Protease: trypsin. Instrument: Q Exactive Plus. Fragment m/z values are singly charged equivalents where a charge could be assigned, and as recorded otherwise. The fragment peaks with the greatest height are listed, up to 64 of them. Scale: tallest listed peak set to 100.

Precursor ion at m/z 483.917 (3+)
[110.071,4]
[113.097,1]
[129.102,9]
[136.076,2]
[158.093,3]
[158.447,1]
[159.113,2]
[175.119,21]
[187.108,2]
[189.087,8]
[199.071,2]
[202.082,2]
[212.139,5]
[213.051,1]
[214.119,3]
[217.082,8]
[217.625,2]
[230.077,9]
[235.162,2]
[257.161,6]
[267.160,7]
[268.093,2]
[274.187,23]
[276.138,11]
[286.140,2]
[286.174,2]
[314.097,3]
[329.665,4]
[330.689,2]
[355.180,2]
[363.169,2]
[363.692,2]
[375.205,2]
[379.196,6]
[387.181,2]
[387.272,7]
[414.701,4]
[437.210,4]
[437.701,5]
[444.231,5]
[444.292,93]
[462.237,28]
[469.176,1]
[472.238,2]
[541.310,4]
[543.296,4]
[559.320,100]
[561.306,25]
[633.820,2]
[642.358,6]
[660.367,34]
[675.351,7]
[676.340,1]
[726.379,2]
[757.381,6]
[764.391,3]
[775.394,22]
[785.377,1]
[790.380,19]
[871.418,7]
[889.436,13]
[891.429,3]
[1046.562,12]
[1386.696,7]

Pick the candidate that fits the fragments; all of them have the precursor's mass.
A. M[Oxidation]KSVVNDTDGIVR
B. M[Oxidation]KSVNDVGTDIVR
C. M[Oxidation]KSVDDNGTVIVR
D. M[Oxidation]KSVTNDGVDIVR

Option: A; peptide: M[Oxidation]KSVVNDTDGIVR.

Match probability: 0.98
Marked peaks: 158.093 (y1-NH3); 159.113 (internal SV-CO); 175.119 (y1); 187.108 (internal SV); 189.087 (internal DT-CO); 199.071 (internal DT-H2O); 202.082 (internal ND-CO); 212.139 (b2-CH4SO); 214.119 (internal VN); 217.082 (internal DT); 230.077 (internal ND); 257.161 (y2-NH3); 274.187 (y2); 276.138 (b2); 286.140 (internal DGI); 286.174 (internal SVV); 329.665 (b6-NH3^2); 330.689 (y6^2); 363.169 (b3); 379.196 (y7-H2O^2); 387.181 (b7-NH3^2); 387.272 (y3); 437.210 (b8-H2O^2); 437.701 (b8-NH3^2); 444.231 (b4-H2O); 444.292 (y4); 462.237 (b4); 541.310 (y5-H2O); 543.296 (b5-H2O); 559.320 (y5); 561.306 (b5); 642.358 (y6-H2O); 660.367 (y6); 675.351 (b6); 726.379 (b7-CH4SO); 757.381 (y7-H2O); 775.394 (y7); 790.380 (b7); 871.418 (y8-H2O); 889.436 (y8); 891.429 (b8)